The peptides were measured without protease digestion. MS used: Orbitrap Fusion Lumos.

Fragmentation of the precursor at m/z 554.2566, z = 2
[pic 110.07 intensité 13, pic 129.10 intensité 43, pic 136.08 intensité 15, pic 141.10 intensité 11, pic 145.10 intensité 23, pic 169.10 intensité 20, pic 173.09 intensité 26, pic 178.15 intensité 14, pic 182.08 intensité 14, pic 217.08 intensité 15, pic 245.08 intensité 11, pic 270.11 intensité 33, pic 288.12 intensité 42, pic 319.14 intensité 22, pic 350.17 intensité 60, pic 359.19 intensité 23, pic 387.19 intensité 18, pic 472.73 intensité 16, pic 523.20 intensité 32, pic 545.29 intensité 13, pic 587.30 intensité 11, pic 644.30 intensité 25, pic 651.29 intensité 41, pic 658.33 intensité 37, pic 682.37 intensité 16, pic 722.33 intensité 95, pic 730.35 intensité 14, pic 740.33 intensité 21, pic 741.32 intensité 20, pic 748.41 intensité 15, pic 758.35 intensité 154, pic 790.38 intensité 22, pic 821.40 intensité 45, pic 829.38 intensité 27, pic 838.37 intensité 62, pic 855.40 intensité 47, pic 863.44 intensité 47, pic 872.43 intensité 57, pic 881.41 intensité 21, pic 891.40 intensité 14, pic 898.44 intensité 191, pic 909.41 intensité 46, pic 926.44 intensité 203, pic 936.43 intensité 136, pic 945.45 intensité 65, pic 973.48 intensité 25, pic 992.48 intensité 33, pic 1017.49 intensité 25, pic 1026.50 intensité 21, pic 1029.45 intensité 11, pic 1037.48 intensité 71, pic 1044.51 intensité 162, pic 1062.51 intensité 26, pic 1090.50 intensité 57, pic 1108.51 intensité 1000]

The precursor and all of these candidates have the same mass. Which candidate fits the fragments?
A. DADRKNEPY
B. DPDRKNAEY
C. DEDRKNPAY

Result: C, DEDRKNPAY. How many b and y ions match? 4 for A, 3 for B and 10 for C.

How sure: 99%
Explained peaks: y1 at 182.08, y3 at 350.17, y6 at 748.41, y7 at 863.44, y8 at 992.48, b2 at 245.08, b5 at 644.30, b6 at 758.35, b7 at 855.40, b8 at 926.44, b6-H2O at 740.33, b6-NH3 at 741.32, b7-NH3 at 838.37, b8-NH3 at 909.41, a2 at 217.08, a6 at 730.35, a8 at 898.44, immonium Y at 136.08